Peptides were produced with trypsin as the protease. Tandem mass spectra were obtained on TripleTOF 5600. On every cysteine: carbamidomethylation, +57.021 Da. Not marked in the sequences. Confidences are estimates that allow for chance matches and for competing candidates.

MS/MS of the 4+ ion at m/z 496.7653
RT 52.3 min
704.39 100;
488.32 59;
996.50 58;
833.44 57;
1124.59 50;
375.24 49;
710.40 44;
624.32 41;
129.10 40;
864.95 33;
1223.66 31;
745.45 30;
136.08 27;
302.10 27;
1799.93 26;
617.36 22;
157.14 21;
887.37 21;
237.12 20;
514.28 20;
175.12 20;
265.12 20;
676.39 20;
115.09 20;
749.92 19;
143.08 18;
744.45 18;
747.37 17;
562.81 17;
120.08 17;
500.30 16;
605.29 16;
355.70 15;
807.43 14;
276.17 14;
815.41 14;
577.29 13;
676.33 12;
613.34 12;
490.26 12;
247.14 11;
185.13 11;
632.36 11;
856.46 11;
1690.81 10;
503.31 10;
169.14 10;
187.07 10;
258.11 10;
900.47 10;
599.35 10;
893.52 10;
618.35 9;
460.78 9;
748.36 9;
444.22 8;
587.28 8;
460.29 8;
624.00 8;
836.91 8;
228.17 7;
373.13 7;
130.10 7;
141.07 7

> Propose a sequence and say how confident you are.
LAADDFKVKYESELSIR - 99%

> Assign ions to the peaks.
y1 at 175.12; y3 at 375.24; y4 at 488.32; y5 at 617.36; y6 at 704.39; y7 at 833.44; y8 at 996.50; y9 at 1124.59; y9^2+ at 562.81; y10 at 1223.66; y11^2+ at 676.39; y12^2+ at 749.92; y13^2+ at 807.43; y14^2+ at 864.95; y15 at 1799.93; y15^2+ at 900.47; y16^3+ at 624.32; b2 at 185.13; y5-H2O at 599.35; y7-H2O at 815.41; a2 at 157.14; a3 at 228.17; internal AA-CO at 115.09; internal AA at 143.08; internal AD at 187.07; internal AAD at 258.11; internal FK at 276.17; internal ADD at 302.10; internal AADD at 373.13; internal DFKV at 490.26; immonium F at 120.08; immonium Y at 136.08

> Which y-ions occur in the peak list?
y1, y3, y4, y5, y6, y7, y8, y9, y10, y11, y12, y13, y14, y15 and y16.